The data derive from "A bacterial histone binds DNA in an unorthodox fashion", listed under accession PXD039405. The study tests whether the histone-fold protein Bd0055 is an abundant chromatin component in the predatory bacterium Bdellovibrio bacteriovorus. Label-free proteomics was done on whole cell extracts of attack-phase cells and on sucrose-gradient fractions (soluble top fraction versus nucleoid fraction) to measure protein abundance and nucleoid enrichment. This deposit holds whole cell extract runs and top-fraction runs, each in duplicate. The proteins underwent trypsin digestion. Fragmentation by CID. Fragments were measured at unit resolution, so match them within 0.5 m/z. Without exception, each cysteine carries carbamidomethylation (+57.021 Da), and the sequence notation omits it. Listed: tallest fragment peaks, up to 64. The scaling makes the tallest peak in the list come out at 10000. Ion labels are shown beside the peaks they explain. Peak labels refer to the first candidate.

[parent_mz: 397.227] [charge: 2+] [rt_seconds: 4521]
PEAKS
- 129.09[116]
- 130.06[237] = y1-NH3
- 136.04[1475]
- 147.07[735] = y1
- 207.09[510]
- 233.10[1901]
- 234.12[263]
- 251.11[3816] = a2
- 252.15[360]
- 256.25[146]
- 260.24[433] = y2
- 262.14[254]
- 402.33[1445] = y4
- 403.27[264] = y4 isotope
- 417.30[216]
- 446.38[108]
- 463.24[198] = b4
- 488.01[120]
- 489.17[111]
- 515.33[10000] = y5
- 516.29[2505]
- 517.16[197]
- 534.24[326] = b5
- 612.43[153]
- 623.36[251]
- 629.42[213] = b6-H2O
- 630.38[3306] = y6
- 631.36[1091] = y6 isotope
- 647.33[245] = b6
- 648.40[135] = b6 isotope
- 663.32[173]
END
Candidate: YDLAAIK [near certain]
PTMs: none | Formula: C37H60N8O11 | Theoretical neutral mass: 792.4382 Da | Cleavages seen: 6 of 6 | Taxon: Bdellovibrio bacteriovorus | Residues the ladder does not order: none